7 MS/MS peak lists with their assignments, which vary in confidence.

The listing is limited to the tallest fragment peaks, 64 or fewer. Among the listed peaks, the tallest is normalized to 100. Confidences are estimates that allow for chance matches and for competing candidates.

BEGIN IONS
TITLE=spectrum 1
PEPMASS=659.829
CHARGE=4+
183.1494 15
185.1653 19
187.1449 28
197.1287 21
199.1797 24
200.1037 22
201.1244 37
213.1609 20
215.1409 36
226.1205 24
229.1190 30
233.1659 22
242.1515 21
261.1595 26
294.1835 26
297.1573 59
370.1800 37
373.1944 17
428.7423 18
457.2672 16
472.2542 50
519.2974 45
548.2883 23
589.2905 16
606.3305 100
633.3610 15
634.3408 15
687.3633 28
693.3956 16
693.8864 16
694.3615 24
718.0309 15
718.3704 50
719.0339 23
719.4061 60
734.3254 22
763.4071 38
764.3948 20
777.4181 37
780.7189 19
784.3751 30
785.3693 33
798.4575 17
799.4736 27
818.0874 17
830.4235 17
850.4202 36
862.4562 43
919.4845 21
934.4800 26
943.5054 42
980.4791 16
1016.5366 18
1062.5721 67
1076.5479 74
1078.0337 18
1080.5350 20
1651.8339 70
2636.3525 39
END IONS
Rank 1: PAQSTPVC[Carbamidomethyl]HC[Carbamidomethyl]LTDLLSHISPQFK
Match confidence: very likely
Also possible: nothing close
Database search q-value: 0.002
Organism: Danio rerio
Order taken from the database: P1-Q3, S4-T5, P6-D13, P20-Q21, F22-K23
Identified fragments:
* 294.1835 = y2
* 519.2974 = y4
* 606.3305 = y5
* 719.4061 = y6
* 428.7423 = y7(2+)
* 943.5054 = y8
* 472.2542 = y8(2+)
* 1076.5479 = y18(2+)
* 718.0309 = y18(3+)
* 780.7189 = y20(3+)
* 297.1573 = b3
* 734.3254 = b13(2+)
* 589.2905 = y5-NH3
* 634.3408 = y11-NH3(2+)

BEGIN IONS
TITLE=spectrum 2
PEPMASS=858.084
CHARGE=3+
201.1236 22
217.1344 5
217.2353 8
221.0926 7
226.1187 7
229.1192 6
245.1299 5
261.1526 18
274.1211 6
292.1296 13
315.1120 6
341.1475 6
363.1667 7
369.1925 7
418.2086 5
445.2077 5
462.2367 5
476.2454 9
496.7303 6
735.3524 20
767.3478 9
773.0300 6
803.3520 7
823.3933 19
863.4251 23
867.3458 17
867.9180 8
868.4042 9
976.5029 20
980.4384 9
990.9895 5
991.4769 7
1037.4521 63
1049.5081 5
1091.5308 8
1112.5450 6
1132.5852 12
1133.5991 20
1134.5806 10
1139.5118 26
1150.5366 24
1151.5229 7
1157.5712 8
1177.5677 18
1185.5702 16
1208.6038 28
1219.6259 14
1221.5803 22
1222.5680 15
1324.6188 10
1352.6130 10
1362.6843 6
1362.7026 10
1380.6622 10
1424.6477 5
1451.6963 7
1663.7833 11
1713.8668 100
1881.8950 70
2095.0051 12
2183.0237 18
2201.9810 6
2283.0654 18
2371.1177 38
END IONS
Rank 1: SLSTSNVFAC[Carbamidomethyl]SDRPTVIYSSNHK with an M+2 precursor
Match confidence: very likely
Also possible: nothing close
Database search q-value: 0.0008
Organism: Danio rerio
Order taken from the database: S1-L2, C10-I17, Y18-K23
Identified fragments:
* 735.3524 = y6
* 1663.7833 = y14
* 867.9180 = y15(2+)
* 1881.8950 = y16
* 990.9895 = y17(2+)
* 2095.0051 = y18
* 1091.5308 = y19(2+)
* 2283.0654 = y20
* 1185.5702 = y21(2+)
* 201.1236 = b2
* 823.3933 = y14-H2O(2+)
* 991.4769 = b18-NH3(2+)

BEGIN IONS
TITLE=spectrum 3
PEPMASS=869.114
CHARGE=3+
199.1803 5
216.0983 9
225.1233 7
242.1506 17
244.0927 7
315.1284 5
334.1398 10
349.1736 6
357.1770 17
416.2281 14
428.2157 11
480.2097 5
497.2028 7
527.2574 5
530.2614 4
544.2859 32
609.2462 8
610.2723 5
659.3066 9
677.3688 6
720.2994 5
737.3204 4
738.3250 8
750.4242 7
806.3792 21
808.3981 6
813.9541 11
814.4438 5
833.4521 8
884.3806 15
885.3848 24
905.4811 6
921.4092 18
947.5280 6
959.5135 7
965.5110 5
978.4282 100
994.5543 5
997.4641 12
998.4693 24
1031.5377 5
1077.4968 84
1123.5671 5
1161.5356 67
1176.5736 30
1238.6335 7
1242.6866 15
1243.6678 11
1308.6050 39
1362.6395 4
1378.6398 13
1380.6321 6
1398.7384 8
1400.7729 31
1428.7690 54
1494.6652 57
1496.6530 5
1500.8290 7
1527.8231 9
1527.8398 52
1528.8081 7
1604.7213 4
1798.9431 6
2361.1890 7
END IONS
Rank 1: KDDGIIRPVTFWVVGDFDQPSGR with an M+1 precursor
Match confidence: near certain
Also possible: nothing close
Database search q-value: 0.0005
Organism: Danio rerio
Order taken from the database: G4-V9, T10-F11, P20-R23
Identified fragments:
* 416.2281 = y4
* 544.2859 = y5
* 659.3066 = y6
* 806.3792 = y7
* 921.4092 = y8
* 978.4282 = y9
* 1077.4968 = y10
* 1176.5736 = y11
* 1362.6395 = y12
* 1123.5671 = y20(2+)
* 2361.1890 = y21
* 1238.6335 = y22(2+)
* 994.5543 = b9
* 1242.6866 = b11
* 1428.7690 = b12
* 1527.8398 = b13
* 813.9541 = b14(2+)
* 1798.9431 = b16
* 527.2574 = y5-NH3
* 833.4521 = b15-H2O(2+)
* 1400.7729 = a12
* 216.0983 = int. DQ-CO
* 244.0927 = int. DQ

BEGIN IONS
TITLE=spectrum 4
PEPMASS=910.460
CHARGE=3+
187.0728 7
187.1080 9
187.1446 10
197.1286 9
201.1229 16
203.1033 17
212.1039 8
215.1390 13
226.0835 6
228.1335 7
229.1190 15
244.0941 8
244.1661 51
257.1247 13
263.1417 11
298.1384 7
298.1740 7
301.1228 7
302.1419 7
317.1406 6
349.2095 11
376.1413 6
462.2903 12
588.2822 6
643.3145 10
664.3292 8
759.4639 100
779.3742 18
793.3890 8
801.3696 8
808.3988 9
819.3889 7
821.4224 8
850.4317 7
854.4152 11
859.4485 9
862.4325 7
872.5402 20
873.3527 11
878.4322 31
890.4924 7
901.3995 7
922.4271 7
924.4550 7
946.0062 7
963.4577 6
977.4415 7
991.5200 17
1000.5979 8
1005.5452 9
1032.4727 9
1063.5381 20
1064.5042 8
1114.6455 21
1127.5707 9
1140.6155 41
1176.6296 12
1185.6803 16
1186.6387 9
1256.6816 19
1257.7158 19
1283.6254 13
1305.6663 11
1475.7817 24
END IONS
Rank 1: GDQDQTEVWNWLAANQLPTVITTK with an M+1 precursor
Match confidence: very likely
Also possible: nothing close
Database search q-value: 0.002
Organism: Danio rerio
Order taken from the database: G1-V8, W9-A13, P18-V20, T22-K24
Identified fragments:
* 349.2095 = y3
* 462.2903 = y4
* 759.4639 = y7
* 872.5402 = y8
* 1000.5979 = y9
* 1114.6455 = y10
* 1185.6803 = y11
* 873.3527 = b8
* 257.1247 = int. AAN
* 298.1740 = int. PTV

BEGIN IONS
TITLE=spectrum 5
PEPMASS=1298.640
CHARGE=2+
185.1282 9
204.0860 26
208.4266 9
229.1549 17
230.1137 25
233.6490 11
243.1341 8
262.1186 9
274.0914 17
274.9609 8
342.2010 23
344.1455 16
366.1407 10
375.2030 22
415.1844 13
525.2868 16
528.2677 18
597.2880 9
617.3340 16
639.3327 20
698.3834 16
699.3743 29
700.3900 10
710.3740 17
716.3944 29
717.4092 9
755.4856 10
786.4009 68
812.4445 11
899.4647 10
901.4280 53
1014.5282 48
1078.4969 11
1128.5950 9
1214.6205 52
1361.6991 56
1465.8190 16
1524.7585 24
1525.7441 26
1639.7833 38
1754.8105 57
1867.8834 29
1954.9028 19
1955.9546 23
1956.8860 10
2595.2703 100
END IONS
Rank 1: AILDDLSIDDYFSIIDFNHNVR with an M+1 precursor
Match confidence: near certain
Also possible: nothing close
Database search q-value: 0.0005
Organism: Danio rerio
Order taken from the database: A1-I2, L3-D5, S13-I15, H19-R22
Identified fragments:
* 525.2868 = y4
* 639.3327 = y5
* 786.4009 = y6
* 901.4280 = y7
* 1214.6205 = y10
* 1361.6991 = y11
* 1524.7585 = y12
* 1639.7833 = y13
* 1754.8105 = y14
* 1867.8834 = y15
* 1954.9028 = y16
* 185.1282 = b2
* 528.2677 = b5
* 710.3740 = b7-H2O
* 2595.2703 = precursor
* 262.1186 = int. FN
* 342.2010 = int. ILD
* 344.1455 = int. LDD

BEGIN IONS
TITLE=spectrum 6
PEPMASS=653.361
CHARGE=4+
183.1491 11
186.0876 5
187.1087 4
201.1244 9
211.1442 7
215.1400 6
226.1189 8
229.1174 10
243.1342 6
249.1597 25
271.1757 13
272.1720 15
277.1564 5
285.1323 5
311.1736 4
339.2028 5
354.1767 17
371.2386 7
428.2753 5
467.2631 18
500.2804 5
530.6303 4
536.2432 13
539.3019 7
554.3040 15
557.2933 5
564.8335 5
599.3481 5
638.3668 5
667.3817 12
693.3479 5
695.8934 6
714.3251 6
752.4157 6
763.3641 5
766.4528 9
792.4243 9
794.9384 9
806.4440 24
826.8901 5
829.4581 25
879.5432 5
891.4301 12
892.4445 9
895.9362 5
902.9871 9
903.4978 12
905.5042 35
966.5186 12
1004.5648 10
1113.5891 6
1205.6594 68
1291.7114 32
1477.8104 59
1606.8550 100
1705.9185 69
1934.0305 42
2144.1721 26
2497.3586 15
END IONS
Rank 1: LPGAQPLEVVESVYK[Carbamidomethyl]SLVTDRPR
Match confidence: likely
Also possible: LPGAQPLEVVESVYKSLVTD[Carbamidomethyl]RPR [long shot]
Positional isomers that this scan does not fully resolve.
Identified fragments (top candidate):
* 272.1720 = y2
* 428.2753 = y3
* 564.8335 = y9(2+)
* 1291.7114 = y10
* 695.8934 = y11(2+)
* 1477.8104 = y12
* 1606.8550 = y13
* 1705.9185 = y14
* 902.9871 = y15(2+)
* 1934.0305 = y16
* 2144.1721 = y18
* 2497.3586 = y22
* 211.1442 = b2
* 339.2028 = b4
* 467.2631 = b5
* 806.4440 = b8
* 905.5042 = b9
* 1004.5648 = b10
* 794.9384 = y13-H2O(2+)
* 183.1491 = a2
* 187.1087 = int. SV
* 201.1244 = int. SL
* 215.1400 = int. LE-CO
* 226.1189 = int. QP
* 229.1174 = int. EV
* 243.1342 = int. LE
* 354.1767 = int. PGAQ

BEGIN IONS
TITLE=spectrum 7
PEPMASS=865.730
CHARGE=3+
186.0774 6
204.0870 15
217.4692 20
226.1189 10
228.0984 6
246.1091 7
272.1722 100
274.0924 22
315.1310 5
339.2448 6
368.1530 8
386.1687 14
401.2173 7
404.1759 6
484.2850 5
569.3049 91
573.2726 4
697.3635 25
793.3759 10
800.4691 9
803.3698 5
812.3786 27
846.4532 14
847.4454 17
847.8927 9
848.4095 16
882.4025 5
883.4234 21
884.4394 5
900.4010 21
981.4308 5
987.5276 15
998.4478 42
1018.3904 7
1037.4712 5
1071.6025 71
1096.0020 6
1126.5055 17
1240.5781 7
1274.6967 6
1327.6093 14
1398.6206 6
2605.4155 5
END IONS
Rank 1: ASSASPSSGPAPAGAASNQDADQPAEPR with an M+1 precursor
Match confidence: near certain
Also possible: nothing close
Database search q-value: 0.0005
Organism: Danio rerio
Order taken from the database: A1-S3, A4-S5, P6-A11, P12-A15, P24-A25, P27-R28
Identified fragments:
* 272.1722 = y2
* 401.2173 = y3
* 569.3049 = y5
* 697.3635 = y6
* 812.3786 = y7
* 883.4234 = y8
* 998.4478 = y9
* 1126.5055 = y10
* 1240.5781 = y11
* 1327.6093 = y12
* 1398.6206 = y13
* 847.8927 = y17(2+)
* 1096.0020 = y23(2+)
* 246.1091 = b3
* 404.1759 = b5
* 900.4010 = b11
* 981.4308 = y9-NH3
* 228.0984 = b3-H2O
* 386.1687 = b5-H2O
* 882.4025 = b11-H2O
* 226.1189 = int. QP
* 315.1310 = int. QDA

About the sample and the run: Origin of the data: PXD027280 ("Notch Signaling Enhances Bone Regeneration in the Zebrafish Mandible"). The sample is from Danio rerio. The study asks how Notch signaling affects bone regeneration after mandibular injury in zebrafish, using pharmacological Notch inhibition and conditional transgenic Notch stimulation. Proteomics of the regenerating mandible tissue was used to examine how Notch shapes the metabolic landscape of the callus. Digestion: trypsin. MS/MS acquired on Q Exactive HF. Fragment peaks have been charge-reduced to 1+ wherever their charge could be determined.